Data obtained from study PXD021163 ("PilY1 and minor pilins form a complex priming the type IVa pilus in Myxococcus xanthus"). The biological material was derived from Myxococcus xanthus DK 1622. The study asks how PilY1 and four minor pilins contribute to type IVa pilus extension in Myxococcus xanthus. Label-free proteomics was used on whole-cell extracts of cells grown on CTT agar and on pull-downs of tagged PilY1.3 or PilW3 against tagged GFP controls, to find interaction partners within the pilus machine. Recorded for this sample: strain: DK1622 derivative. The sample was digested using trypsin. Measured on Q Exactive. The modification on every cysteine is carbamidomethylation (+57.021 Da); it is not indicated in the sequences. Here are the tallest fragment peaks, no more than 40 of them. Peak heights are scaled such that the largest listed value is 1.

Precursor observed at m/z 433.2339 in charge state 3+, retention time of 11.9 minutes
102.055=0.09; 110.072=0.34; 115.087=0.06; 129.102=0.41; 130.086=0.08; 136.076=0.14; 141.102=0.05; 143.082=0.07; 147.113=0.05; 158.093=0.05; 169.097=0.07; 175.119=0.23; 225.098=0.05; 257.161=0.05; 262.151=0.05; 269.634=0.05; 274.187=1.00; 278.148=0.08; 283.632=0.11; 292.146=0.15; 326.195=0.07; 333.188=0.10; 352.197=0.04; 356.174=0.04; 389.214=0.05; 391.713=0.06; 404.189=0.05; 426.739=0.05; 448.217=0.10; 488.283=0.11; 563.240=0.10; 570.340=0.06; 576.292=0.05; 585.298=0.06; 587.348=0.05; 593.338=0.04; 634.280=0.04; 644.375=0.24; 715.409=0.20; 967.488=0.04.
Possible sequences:
1) KTTN[Deamidated]HAGVVDVR, probability 0.95
Modified residues: deamidation on N4 | Chemical formula: C54H92N18O19 | Backbone bonds with an ion: 10 of 11 | From protein: Uncharacterized protein (MXAN_4211, Q1D4N7) | Organism: Myxococcus xanthus | Order not shown by the fragments: none
Ions assigned:
| m/z | ion |
|---|---|
| 175.119 | y1 |
| 274.187 | y2 |
| 389.214 | y3 |
| 488.283 | y4 |
| 587.348 | y5 |
| 644.375 | y6 |
| 715.409 | y7 |
| 426.739 | y8^2+ |
| 967.488 | y9 |
| 585.298 | y11^2+ |
| 292.146 | b5^2+ |
| 356.174 | b7^2+ |
| 158.093 | y1-NH3 |
| 257.161 | y2-NH3 |
| 576.292 | y11-H2O^2+ |
| 283.632 | b5-NH3^2+ |
| 110.072 | imm H |